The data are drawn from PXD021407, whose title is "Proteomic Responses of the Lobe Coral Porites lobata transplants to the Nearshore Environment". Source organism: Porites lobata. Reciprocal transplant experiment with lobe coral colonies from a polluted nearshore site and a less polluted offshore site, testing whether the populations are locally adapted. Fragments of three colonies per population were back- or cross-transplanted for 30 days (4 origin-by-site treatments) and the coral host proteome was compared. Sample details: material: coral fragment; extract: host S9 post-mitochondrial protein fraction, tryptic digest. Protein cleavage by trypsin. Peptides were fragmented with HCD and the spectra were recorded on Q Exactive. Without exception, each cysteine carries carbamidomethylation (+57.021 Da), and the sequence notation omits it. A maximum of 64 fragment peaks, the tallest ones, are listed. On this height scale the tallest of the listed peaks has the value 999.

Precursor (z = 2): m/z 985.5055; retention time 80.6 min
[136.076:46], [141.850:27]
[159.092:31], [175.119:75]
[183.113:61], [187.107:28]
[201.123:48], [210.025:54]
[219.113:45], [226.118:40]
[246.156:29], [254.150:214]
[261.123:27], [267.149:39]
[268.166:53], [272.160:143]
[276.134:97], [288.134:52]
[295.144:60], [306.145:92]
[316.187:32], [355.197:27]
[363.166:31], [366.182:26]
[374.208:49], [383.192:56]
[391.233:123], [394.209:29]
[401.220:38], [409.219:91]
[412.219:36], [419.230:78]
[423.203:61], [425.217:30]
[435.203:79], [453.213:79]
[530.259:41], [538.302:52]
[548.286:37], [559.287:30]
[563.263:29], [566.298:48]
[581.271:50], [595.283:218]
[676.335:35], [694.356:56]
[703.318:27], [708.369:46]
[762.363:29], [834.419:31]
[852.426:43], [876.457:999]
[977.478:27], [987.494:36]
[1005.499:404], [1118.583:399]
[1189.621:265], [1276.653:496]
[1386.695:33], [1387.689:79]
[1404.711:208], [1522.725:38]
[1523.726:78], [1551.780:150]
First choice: LSAFFQSALEPAIGEYAR
Estimated probability: 99%
PTMs: none
Elemental formula: C91H136N22O27
Theoretical neutral mass: 1968.9945 Da
Error: +1.0 ppm
Intensity explained: 84%
Cleavages seen: 14 of 17
Source protein: Arachidonate 5-lipoxygenase (PLOB_00035585, A0ABN8N1B6)
Protein positions: 122-139
Protein's organism: Porites lobata
Precursor neutral mass: 1968.996 Da
Order not shown by the fragments: L1-S2, P11-A12, G14-E15
Matched peaks: y8 (876.457); y12 (1276.653); y9 (1005.499); y10 (1118.583); y11 (1189.621); y5 (595.283); b3-H2O (254.150); y13 (1404.711); y14 (1551.780); b3 (272.160); a4 (391.233); internal FQ (276.134); internal SAF (306.145); y3 (409.219); internal SAFF (453.213); y13-NH3 (1387.689); b4 (419.230); y1 (175.119); b2-H2O (183.113); internal FFQ (423.203); internal FF (295.144); b6 (694.356); a5 (538.302); internal SAF-H2O (288.134); b2 (201.123); b5 (566.298); imm Y (136.076); y6 (708.369); internal AF (219.113); b8 (852.426); internal FF-CO (267.149); b4-H2O (401.220); b5-H2O (548.286); y9-H2O (987.494); y13-H2O (1386.695); b8-H2O (834.419); internal FQS (363.166); y2 (246.156); internal AFF (366.182)